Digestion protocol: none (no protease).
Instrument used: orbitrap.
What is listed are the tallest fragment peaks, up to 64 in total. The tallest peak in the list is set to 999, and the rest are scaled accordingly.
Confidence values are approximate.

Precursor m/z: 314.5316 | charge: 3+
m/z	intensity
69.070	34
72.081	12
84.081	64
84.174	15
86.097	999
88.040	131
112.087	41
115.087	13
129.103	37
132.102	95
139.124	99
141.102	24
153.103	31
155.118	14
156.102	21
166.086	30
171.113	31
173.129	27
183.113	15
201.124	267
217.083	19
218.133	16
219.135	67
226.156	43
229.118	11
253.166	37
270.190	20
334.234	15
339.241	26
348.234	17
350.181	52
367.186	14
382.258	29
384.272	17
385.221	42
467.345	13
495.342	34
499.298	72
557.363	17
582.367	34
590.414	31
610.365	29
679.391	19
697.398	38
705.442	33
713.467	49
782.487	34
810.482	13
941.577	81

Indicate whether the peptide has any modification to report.
No, none.

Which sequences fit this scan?
DIRPKISL
Match confidence: 0.95

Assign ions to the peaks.
imm(K-NH3) = 84.08; imm(L/I) = 86.10; a1 = 88.04; imm(R-NH3) = 112.09; y1 = 132.10; a2 = 201.12; y2 = 219.14; int(PK) = 226.16; b2 = 229.12; int(PKI) = 339.24; y6-H2O^2+ = 348.23; int(RPK) = 382.26; b3 = 385.22; int(IRPK) = 495.34; y5 = 557.36; b5 = 610.37; b6-H2O = 705.44; y6 = 713.47; a7 = 782.49; b7 = 810.48; p = 941.58